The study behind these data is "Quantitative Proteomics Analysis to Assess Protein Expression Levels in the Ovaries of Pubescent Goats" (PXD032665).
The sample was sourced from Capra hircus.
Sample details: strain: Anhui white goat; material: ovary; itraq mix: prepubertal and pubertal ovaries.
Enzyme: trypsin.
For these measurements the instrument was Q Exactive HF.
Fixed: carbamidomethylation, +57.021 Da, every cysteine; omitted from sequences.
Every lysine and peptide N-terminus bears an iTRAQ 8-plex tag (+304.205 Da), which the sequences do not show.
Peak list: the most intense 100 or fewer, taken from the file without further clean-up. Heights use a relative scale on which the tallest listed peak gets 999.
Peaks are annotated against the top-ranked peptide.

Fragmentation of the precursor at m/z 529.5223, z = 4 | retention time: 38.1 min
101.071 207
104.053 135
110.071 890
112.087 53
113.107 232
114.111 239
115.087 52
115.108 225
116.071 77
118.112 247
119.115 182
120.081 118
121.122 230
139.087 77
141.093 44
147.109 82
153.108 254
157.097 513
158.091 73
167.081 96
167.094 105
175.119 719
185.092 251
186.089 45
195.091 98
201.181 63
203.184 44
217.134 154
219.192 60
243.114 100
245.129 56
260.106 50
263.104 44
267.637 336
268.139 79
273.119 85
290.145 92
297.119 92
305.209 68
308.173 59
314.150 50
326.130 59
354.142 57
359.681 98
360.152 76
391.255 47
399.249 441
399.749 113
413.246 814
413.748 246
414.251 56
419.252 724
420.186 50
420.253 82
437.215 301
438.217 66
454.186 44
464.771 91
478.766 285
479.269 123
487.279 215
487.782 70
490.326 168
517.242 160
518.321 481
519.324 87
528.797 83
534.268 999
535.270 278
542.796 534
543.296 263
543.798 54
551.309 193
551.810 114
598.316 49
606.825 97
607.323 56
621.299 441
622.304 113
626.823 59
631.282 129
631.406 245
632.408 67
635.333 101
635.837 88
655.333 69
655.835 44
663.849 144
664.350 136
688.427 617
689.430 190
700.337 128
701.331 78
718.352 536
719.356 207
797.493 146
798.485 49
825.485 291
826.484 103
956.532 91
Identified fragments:
y1 +R 175.119
y2 +D 290.145
y3 +F 437.215
y4 +P 534.268
y4²⁺ 267.637
y5 +S 621.299
y6 +P 718.352
y6²⁺ 359.681
b1 +N 419.252
b2 +V 518.321
b3 +L 631.406
b4 +G 688.427
b5 +H 825.485
b5²⁺ 413.246
b6 +M 956.532
b6²⁺ 478.766
b7²⁺ +Q 542.796
b8²⁺ +Q 606.825
b9²⁺ +G 635.333
b10²⁺ +G 663.849
y1-NH3 158.091
y2-NH3 273.119
y3-NH3 420.186
y4-NH3 517.242
y6-H2O 700.337
y6-NH3 701.331
b8-NH3²⁺ 598.316
b9-NH3²⁺ 626.823
b10-NH3²⁺ 655.333
a1 391.255
a2 490.326
a5 797.493
PS-CO internal 157.097
PS-H2O internal 167.081
PS internal 185.092
PF-CO internal 217.134
PF internal 245.129
MQ internal 260.106
FD internal 263.104
LGH internal 308.173
PFD internal 360.152
GHMQ internal 454.186
Q immonium 101.071
M immonium 104.053
H immonium 110.071
R-NH3 immonium 112.087
reporter 113.107
reporter 114.111
reporter 115.108
reporter 118.112
reporter 119.115
reporter 121.122
y4²⁺ iso1 268.139
b5²⁺ iso1 413.748
b5²⁺ iso2 414.251
b1 iso1 420.253
y3 iso1 438.217
b6²⁺ iso1 479.269
b2 iso1 519.324
y4 iso1 535.270
b7²⁺ iso1 543.296
b7²⁺ iso2 543.798
b8²⁺ iso1 607.323
y5 iso1 622.304
b3 iso1 632.408
b9²⁺ iso1 635.837
b10-NH3²⁺ iso1 655.835
b10²⁺ iso1 664.350
b4 iso1 689.430
y6 iso1 719.356
b5 iso1 826.484
Ranked matches: {"NVLGHMQQGGAPSPFDR": 0.99}
Modifications: only the fixed ones
Molecular formula: C84[13C]7H143N28[15N]O27S
Precursor mass error: -1.6 ppm
Residues the ladder does not order: none